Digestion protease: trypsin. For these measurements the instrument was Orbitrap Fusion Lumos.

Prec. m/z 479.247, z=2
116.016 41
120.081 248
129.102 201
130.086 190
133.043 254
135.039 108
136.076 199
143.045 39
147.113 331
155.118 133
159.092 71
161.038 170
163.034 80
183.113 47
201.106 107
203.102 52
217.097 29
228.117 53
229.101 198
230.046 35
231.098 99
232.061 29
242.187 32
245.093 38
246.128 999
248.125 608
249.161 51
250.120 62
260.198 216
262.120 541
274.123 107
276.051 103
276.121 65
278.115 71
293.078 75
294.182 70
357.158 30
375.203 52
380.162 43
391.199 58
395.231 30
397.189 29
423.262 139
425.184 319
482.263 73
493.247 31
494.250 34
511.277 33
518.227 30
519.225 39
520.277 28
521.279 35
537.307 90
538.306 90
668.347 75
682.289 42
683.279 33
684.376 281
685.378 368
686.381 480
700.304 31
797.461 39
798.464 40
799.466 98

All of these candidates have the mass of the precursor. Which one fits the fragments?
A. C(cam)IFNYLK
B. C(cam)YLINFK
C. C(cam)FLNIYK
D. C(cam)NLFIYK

Candidate A. Matched b and y ions: 7 for A, 3 for B, 4 for C and 3 for D.

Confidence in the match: 99%
Annotated peaks: {"120.081": "imm. F", "129.102": "y1-H2O", "130.086": "y1-NH3", "133.043": "a1", "136.076": "imm. Y", "147.113": "y1", "242.187": "y2-H2O", "246.128": "a2", "260.198": "y2", "274.123": "b2", "375.203": "IFN internal", "391.199": "NYL internal", "423.262": "y3", "425.184": "FNY internal", "520.277": "y4-NH3", "537.307": "y4", "684.376": "y5", "797.461": "y6", "798.464": "y6 iso1"}